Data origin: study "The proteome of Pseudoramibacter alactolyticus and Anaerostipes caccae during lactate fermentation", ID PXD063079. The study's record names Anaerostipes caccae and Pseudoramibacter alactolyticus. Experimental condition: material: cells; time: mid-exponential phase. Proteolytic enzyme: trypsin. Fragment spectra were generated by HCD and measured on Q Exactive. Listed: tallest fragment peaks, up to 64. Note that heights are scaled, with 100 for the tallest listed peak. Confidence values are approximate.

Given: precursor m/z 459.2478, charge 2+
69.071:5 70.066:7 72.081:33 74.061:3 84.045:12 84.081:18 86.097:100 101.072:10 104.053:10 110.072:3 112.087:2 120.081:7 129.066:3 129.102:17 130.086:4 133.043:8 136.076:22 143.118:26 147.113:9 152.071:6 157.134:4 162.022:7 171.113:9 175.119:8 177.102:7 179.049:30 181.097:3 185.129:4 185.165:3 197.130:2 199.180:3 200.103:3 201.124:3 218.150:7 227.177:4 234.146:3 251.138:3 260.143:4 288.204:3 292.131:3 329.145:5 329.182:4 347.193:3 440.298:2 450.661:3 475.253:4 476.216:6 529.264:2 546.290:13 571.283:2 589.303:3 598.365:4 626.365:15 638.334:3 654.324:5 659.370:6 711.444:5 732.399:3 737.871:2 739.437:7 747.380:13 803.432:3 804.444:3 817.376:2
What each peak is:
179.049 → y1+ +C[Carbamidomethyl]
292.131 → y2+ +L
747.380 → y6+
171.113 → b2+ +AV
440.298 → b4+ +LR
626.365 → b6+ +GE
739.437 → b7+ +L
143.118 → a2+
598.365 → a6+
72.081 → imm. V
84.045 → imm. E-H2O
86.097 → imm. L/I
112.087 → imm. R-NH3
133.043 → imm. C(cam)
Assignment: AVLRGELC[Carbamidomethyl]
Assignment confidence: 95%
PTMs: carbamidomethylation on C8; Explained intensity: 49%; Bond coverage: 4 of 7; Protein: Haloacid dehalogenase-like hydrolase (ANACAC_00561, B0MAI6); Position in protein: 111-118; Protein's organism: Anaerostipes caccae